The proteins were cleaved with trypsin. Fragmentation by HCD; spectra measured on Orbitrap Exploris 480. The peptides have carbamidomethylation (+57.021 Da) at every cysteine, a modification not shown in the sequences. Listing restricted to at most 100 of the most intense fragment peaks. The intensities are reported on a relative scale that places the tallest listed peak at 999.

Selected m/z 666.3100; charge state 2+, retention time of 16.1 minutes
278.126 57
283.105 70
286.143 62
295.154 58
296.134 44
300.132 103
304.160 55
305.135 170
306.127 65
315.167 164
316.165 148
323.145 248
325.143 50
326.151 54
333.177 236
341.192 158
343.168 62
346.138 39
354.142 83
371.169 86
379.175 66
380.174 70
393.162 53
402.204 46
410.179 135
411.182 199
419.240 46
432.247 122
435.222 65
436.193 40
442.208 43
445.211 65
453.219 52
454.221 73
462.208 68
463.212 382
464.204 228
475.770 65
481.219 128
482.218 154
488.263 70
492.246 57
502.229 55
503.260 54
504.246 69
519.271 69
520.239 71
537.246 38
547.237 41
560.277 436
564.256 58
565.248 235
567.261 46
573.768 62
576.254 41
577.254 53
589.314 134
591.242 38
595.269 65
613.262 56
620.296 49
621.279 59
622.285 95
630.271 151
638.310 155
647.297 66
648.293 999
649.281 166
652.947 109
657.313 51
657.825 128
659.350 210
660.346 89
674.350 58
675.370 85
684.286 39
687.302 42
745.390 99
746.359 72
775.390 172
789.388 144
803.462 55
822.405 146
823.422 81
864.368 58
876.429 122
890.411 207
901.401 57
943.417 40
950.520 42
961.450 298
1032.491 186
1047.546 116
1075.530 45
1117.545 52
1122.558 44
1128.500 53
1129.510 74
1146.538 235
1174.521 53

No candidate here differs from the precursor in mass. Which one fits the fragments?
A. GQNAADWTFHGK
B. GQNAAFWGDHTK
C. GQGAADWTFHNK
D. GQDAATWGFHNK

A, sequence GQNAADWTFHGK. Ion types: b and y; matched: 13 for A, 8 for B, 2 for C and 3 for D.

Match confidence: near certain, 99%
Matched peaks: 283.105 = b3-NH3; 300.132 = b3; 341.192 = y3; 354.142 = b4-NH3; 371.169 = b4; 442.208 = b5; 488.263 = y4; 565.248 = y10-NH3^2; 573.768 = y10^2; 589.314 = y5; 657.313 = precursor-H2O^2; 775.390 = y6; 890.411 = y7; 961.450 = y8; 1032.491 = y9; 1128.500 = b10; 1129.510 = y10-NH3; 1146.538 = y10